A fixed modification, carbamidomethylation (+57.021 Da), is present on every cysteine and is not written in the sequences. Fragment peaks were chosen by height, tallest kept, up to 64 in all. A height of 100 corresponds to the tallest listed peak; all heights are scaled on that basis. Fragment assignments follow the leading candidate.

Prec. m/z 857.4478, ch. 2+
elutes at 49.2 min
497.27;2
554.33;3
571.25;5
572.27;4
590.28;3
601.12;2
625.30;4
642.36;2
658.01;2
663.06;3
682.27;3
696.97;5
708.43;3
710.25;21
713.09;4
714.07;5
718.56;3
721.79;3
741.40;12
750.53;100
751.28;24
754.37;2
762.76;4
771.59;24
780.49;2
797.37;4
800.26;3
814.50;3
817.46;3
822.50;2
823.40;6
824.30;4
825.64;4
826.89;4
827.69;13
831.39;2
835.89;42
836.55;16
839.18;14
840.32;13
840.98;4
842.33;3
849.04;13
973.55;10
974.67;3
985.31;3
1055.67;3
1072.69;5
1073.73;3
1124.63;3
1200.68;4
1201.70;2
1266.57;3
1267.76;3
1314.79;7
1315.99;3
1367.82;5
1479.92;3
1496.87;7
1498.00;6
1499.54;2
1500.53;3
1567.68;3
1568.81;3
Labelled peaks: {"y6": 590.28, "y9": 973.55, "y10": 1072.69, "y12": 1200.68, "y13": 1314.79, "y13^2+": 658.01, "y15^2+": 771.59, "b5": 571.25, "b6": 642.36, "b7": 741.40, "b10": 1124.63, "b13": 1367.82, "b14": 1496.87, "y10-NH3": 1055.67, "b4-NH3": 497.27, "b5-NH3": 554.33, "b6-NH3": 625.30, "b8-H2O": 836.55, "y9 iso1": 974.67, "y10 iso1": 1073.73, "y12 iso1": 1201.70, "y13 iso1": 1315.99, "b14 iso1": 1498.00}
Peptide: (carb)-EVQNGAVINRAATEAK, probability 0.90
Mods: carbamylation on the N-terminus
Calculated mass: 1712.8806 Da
Cleavages seen: 9 of 15
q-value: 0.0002
From protein: Putative acyl-CoA dehydrogenase YdbM (ydbM, P96608)
Position in protein: 114-129
Taxon: Bacillus subtilis

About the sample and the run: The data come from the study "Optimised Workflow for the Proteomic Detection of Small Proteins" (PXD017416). Sample organism: Bacillus subtilis subsp. subtilis str. 168. The sample: strain: 168 trp+; material: cells; extract: Lys-C digest; method: LTQ Orbitrap Elite, CID. Fragmentation technique: CID. MS2 resolution: low (0.5 m/z tolerance).